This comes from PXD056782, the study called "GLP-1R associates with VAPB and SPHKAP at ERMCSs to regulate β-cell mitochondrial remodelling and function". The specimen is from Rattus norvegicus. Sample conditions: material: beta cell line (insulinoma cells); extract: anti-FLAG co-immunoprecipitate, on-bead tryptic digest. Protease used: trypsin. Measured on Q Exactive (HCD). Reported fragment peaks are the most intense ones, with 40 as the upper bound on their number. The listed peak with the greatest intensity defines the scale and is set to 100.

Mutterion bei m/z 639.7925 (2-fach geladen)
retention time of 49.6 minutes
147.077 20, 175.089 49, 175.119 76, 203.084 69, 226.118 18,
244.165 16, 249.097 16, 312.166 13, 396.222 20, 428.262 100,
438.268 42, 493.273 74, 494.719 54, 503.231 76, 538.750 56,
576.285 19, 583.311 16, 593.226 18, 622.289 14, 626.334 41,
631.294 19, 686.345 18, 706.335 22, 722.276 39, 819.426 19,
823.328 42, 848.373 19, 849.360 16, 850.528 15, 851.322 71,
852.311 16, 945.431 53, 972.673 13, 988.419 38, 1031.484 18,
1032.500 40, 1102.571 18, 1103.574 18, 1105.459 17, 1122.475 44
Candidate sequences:
1. AMAPAEEEVGPR with a sodium ion in place of a proton (+21.982 Da); the site is not settled | strong, 90%
Protein: Calmodulin regulated spectrin-associated protein family, member 3 (Camsap3, A0A8I6AHT4); Protein's organism: Rattus norvegicus
Matched peaks: y4 at 428.262; y9^2 at 503.231; y1 at 175.119; b8 at 851.322; b2 at 203.084; y10^2 at 538.750; y9-NH3^2 at 494.719; a2 at 175.089; a8 at 823.328; b7 at 722.276; y6 at 686.345; y3-NH3 at 312.166